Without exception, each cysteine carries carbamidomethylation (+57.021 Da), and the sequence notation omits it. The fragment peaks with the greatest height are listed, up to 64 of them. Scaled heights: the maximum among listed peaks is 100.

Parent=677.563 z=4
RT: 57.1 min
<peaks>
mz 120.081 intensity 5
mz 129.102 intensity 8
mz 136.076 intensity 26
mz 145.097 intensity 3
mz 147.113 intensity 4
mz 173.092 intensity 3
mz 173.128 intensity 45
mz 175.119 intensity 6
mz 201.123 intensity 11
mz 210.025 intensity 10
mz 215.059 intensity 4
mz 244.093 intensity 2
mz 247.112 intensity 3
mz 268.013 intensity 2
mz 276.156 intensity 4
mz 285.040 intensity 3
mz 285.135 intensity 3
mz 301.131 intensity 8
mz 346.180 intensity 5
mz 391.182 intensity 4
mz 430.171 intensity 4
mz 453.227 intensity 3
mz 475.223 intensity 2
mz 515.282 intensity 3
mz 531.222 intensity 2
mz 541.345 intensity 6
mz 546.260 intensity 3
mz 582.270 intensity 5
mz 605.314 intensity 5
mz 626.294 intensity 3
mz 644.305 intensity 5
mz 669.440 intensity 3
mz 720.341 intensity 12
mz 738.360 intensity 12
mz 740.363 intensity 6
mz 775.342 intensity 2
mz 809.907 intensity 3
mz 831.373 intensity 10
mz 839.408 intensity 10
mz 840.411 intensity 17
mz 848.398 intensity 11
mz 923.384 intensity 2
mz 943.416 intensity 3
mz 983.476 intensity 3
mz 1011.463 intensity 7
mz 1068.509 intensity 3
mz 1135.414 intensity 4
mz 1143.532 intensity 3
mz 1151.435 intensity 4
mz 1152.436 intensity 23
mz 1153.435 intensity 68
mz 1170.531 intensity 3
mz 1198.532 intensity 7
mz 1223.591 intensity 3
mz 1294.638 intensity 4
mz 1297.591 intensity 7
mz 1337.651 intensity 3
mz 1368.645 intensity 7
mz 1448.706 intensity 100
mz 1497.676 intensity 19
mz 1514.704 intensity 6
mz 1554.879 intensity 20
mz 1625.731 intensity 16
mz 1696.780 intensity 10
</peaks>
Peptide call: YHETIMAASGHVAEQAYQDTLDEK (confident)
Modifications: none
Formula: C116H175N31O42S
Monoisotopic mass: 2706.2232 Da
Intensity explained: 31%
Bond coverage: 17 of 23
Precursor neutral mass: 2706.223 Da
Assigned peaks: 147.113 = y1 | 276.156 = y2 | 391.182 = y3 | 605.314 = y5 | 720.341 = y6 | 848.398 = y7 | 1011.463 = y8 | 301.131 = b2 | 430.171 = b3 | 531.222 = b4 | 644.305 = b5 | 775.342 = b6 | 1198.532 = b11 | 1297.591 = b12 | 1368.645 = b13 | 1497.676 = b14 | 1625.731 = b15 | 1696.780 = b16 | 129.102 = y1-H2O | 831.373 = y7-NH3 | 626.294 = b5-H2O | 1170.531 = a11 | 346.180 = internal-TIM | 475.223 = internal-ETIM | 136.076 = immonium Y

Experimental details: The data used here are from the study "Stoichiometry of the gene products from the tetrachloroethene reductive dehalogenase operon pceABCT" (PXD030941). Digestion protease: trypsin. Note that the instrument was Orbitrap Exploris 480.